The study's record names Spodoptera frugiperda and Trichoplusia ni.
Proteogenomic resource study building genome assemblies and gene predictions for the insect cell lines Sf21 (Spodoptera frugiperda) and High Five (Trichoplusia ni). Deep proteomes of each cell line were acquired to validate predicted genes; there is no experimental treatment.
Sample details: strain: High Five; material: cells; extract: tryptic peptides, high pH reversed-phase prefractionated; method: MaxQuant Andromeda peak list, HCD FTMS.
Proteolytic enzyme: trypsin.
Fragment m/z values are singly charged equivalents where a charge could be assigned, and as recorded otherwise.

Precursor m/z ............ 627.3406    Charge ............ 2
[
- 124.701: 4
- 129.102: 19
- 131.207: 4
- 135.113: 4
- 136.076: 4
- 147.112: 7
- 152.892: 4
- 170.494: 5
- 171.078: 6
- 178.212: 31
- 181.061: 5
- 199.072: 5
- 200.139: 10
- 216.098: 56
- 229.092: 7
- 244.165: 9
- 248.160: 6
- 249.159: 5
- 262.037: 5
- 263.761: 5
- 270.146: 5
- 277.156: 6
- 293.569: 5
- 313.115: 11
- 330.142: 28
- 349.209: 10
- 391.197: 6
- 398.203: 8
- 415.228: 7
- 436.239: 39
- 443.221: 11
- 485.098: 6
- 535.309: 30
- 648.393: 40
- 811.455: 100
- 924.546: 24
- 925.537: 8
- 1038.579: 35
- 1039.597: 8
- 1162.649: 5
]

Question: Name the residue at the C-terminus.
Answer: It is lysine (K).

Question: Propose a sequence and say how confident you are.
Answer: TNNLYIVSTTK
Assignment confidence: 0.99
Other possibilities: nothing close

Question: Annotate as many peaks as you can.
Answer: 147.112 y1, 248.160 y2, 349.209 y3, 436.239 y4, 535.309 y5, 648.393 y6, 811.455 y7, 924.546 y8, 1038.579 y9, 216.098 b2, 330.142 b3, 443.221 b4, 129.102 y1-H2O, 199.072 b2-NH3, 313.115 b3-NH3, 415.228 a4, 229.092 int(NN), 249.159 int(LY-CO), 277.156 int(LY), 391.197 int(NLY), 136.076 immonium Y

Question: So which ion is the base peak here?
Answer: m/z 811.455 is due to y7, that is, the last 7 residues (YIVSTTK), charge 1+.

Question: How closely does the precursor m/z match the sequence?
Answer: The error is +0.3 ppm, given a calculated m/z of 627.3404.

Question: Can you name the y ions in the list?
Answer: y1, y2, y3, y4, y5, y6, y7, y8 and y9.